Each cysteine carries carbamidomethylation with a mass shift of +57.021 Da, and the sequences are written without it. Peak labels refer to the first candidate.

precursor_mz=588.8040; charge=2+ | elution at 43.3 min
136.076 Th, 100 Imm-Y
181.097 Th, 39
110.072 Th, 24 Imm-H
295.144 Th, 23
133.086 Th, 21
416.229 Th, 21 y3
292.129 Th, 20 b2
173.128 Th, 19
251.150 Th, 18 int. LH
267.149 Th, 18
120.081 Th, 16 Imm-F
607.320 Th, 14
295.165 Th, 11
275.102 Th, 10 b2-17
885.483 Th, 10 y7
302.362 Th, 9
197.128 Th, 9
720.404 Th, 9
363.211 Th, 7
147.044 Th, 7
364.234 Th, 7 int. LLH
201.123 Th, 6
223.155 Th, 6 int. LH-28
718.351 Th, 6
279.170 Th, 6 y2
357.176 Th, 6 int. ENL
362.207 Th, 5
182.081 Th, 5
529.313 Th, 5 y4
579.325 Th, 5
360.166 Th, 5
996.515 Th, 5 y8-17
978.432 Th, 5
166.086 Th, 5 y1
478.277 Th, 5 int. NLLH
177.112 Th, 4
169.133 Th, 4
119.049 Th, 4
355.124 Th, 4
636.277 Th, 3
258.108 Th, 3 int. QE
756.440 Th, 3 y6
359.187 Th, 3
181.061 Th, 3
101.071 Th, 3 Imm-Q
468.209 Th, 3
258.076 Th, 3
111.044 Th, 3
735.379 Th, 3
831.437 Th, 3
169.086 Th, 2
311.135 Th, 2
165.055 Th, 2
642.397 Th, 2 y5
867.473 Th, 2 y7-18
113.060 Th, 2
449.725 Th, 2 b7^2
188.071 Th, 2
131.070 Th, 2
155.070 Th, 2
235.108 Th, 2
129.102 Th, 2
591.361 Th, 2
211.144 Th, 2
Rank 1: YQENLLHIF
Conf.: 99%
Runners-up: -
Mods: none
Theoretical neutral mass: 1175.5975 Da
Precursor error: -3.4 ppm
Cleavages seen: 7 of 8
Specificity: one end was not made by the enzyme
Order not fixed by the main ion series: Y1-Q2

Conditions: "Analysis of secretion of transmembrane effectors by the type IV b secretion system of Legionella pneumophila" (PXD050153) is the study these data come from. Source species: Legionella pneumophila. The digestion used trypsin. Setup: Q Exactive, HCD.